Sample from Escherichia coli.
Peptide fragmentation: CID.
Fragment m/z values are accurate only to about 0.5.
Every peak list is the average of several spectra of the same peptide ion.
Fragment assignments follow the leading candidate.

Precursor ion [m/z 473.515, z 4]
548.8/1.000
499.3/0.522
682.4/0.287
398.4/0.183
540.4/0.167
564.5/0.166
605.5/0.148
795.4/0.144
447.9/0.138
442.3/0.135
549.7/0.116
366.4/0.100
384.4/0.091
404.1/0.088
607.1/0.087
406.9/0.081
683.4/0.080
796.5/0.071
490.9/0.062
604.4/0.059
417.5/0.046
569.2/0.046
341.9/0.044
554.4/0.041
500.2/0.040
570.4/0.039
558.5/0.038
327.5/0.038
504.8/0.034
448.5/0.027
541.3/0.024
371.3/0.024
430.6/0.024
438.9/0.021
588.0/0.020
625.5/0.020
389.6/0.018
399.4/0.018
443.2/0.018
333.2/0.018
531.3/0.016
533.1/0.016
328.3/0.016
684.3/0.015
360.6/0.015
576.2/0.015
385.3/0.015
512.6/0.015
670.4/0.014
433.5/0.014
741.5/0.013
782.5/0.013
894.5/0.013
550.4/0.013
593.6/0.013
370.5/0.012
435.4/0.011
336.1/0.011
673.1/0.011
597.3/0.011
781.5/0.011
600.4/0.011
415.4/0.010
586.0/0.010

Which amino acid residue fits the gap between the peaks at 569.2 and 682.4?
The match is leucine or isoleucine (L/I): gap 113.2, residue mass 113.1.

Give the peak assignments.
371.3: y7^2 | 406.9: y8^2 +A | 442.3: y9^2 +A | 499.3: y10^2 +N | 548.8: y11^2 +V | 366.4: y11^3 | 605.5: y12^2 +I | 404.1: y12^3 | 564.5: y16^3 | 569.2: b5 | 682.4: b6 +I | 341.9: b6^2 | 795.4: b7 +I | 398.4: b7^2 | 447.9: b8^2 +V | 504.8: b9^2 +N | 540.4: b10^2 +A | 683.4: b6+i | 796.5: b7+i

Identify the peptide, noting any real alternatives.
SIRPDIIVNAAAHTAVDK (prob. 99%)

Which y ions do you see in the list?
y7, y8, y9, y10, y11, y12 and y16.

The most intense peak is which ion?
The ion y11^2 accounts for m/z 548.8: the last 11 residues (VNAAAHTAVDK), charge 2+.

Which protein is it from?
dTDP-4-dehydrorhamnose reductase (rfbD, P37760), residues 52 to 69.